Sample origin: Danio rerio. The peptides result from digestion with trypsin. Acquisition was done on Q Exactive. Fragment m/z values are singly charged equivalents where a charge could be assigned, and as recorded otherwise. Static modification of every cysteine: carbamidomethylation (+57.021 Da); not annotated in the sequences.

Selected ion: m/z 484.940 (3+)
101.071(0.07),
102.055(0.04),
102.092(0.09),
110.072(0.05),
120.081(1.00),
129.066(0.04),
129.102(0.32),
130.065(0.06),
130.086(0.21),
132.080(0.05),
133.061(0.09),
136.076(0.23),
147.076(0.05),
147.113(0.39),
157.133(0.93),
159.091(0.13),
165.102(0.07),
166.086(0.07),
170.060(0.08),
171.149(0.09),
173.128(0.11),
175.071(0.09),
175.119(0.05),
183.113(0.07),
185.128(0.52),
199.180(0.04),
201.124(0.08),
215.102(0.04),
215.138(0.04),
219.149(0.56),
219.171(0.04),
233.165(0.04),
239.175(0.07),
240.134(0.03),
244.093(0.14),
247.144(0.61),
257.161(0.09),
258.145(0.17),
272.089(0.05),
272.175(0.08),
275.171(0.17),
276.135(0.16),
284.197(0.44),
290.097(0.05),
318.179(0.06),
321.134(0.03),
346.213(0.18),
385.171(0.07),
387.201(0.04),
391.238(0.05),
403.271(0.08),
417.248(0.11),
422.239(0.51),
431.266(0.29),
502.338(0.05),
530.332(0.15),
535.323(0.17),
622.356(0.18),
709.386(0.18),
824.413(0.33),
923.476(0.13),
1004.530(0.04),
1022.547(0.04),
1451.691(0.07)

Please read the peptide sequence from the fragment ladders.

Precursor: m/z 484.940; charge: 3+; neutral mass: 1451.798 Da.

y series from the C-terminal end, starting value H2O + H+ (19.018):
y1 147.113: +128.095 = K
y2 275.171: +128.058 = Q
y3 422.239: +147.068 = F
y4 535.323: +113.084 = L/I
y5 622.356: +87.033 = S
y6 709.386: +87.030 = S
y7 824.413: +115.027 = D
y8 923.476: +99.063 = V
y9 1022.547: +99.071 = V
Difference between MH+ and the last y ion: 430.26 = an unassigned stretch

With a proton (1.007) as the starting point, the b ladder from the N-terminus reads:
b2 185.128: +184.121 = a gap that fits A + L/I (order open)
b3 284.197: +99.069 = V
b4 431.266: +147.069 = F
b5 530.332: +99.066 = V

That gives <184.121>VFVVDSSLFQK; these steps do not settle the rest. Any L could be I.

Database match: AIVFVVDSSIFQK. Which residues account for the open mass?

AI weighs 184.121, for the gap of 184.121.
Total: 1451.802 Da calculated, 1451.798 Da from the precursor.

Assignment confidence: very strong, 99%
Ions assigned:
- 147.113: y(1) +K
- 275.171: y(2) +Q
- 422.239: y(3) +F
- 535.323: y(4) +I
- 622.356: y(5) +S
- 709.386: y(6) +S
- 824.413: y(7) +D
- 923.476: y(8) +V
- 1022.547: y(9) +V
- 185.128: b(2) +AI
- 284.197: b(3) +V
- 431.266: b(4) +F
- 530.332: b(5) +V
- 129.102: y(1)-H2O
- 130.086: y(1)-NH3
- 257.161: y(2)-H2O
- 258.145: y(2)-NH3
- 157.133: a(2)
- 403.271: a(4)
- 502.338: a(5)
- 147.076: int SS-CO
- 173.128: int SI-CO
- 175.071: int SS
- 183.113: int SI-H2O
- 201.124: int SI
- 215.102: int VD
- 219.149: int VF-CO
- 247.144: int VF
- 272.089: int DSS-H2O
- 276.135: int FQ
- 290.097: int DSS
- 346.213: int VFV
- 101.071: imm Q
- 120.081: imm F